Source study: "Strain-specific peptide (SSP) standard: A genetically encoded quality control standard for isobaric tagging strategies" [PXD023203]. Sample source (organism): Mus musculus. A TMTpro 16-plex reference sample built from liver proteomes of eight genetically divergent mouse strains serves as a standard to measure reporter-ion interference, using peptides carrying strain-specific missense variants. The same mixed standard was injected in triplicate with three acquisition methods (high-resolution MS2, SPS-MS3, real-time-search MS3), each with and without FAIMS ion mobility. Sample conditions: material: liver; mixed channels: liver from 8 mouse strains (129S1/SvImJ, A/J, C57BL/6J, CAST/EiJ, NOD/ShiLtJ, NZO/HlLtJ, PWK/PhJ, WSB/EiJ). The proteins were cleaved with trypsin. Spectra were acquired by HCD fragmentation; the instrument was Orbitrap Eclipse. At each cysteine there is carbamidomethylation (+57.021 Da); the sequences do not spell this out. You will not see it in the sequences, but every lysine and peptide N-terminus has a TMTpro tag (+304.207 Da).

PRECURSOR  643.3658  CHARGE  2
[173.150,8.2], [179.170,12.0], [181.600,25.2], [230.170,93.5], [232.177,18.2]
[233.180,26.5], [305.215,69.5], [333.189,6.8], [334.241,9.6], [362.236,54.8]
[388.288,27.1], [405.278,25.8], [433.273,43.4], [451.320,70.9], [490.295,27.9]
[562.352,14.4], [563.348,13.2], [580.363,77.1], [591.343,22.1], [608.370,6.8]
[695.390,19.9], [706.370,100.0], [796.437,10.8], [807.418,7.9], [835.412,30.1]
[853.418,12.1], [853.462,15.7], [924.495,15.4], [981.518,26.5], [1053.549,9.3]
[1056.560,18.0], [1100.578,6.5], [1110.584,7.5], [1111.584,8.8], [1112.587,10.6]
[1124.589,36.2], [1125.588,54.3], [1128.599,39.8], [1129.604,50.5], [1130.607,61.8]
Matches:
1. GAGTDEK [0.99]
Modifications: only the fixed ones | Elemental formula: C42[13C]14H94N10[15N]4O19 | Theoretical neutral mass: 1284.7171 Da | Error: -0.0 ppm | Bond coverage: 6 of 6 | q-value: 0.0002 | Stretches of unproven order: none
Ions assigned:
706.370 → b5
580.363 → y2
451.320 → y1
305.215 → intact tag
362.236 → b1
433.273 → b2
835.412 → b6
490.295 → b3
405.278 → a2
591.343 → b4
695.390 → y3
853.462 → y5
924.495 → y6
562.352 → y2-H2O
563.348 → a4
796.437 → y4
334.241 → a1
807.418 → a6